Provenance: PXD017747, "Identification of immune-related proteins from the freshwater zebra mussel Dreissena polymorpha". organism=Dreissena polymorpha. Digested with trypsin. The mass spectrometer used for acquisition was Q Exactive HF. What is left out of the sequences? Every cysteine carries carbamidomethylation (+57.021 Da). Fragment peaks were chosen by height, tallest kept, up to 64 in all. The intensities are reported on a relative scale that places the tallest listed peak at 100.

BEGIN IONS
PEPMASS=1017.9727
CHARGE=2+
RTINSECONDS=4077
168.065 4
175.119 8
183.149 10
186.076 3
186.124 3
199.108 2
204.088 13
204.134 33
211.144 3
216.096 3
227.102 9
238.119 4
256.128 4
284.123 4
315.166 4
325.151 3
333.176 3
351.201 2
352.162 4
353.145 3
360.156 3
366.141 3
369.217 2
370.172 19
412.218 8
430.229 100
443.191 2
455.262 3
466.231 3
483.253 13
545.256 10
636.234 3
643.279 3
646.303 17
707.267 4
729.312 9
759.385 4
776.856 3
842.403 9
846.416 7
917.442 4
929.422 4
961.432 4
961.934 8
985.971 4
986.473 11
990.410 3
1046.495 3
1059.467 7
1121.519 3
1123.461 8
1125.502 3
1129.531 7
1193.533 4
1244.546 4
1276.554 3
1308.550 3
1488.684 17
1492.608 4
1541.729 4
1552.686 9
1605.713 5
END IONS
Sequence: IPGTNPFDM[Oxidation]EASITDPEGK (99%)
Modified residues: oxidation on M9
Cleavages seen: 15 of 18
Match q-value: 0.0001
Protein: Filamin-A (DPMN_032751, A0A9D4RKE0)
Protein positions: 375-393
Organism: Dreissena polymorpha
Precursor neutral mass: 2033.931 Da
Order taken from the database: G3-T4, P6-F7, G18-K19
Explained peaks:
204.134 → y2
333.176 → y3
430.229 → y4
545.256 → y5
646.303 → y6
759.385 → y7
846.416 → y8
917.442 → y9
1046.495 → y10
1193.533 → y11
1308.550 → y12
1552.686 → y14
776.856 → y14++
961.432 → y18++
211.144 → b2
369.217 → b4
483.253 → b5
842.403 → b8
1276.554 → b12
1605.713 → b15
186.124 → y2-H2O
315.166 → y3-H2O
412.218 → y4-H2O
1129.531 → y11-CH4SO
1488.684 → y14-CH4SO
929.422 → y18-CH4SO++
351.201 → b4-H2O
466.231 → b5-NH3
183.149 → a2
455.262 → a5
985.971 → p-CH4SO++
199.108 → int. PE-CO
216.096 → int. TN
227.102 → int. PE
238.119 → int. PGT-H2O
256.128 → int. PGT
284.123 → int. PEG
360.156 → int. PFD
370.172 → int. PGTN
636.234 → int. PFDM[Oxidation]E
707.267 → int. PFDM[Oxidation]EA
961.934 → y18++ M+1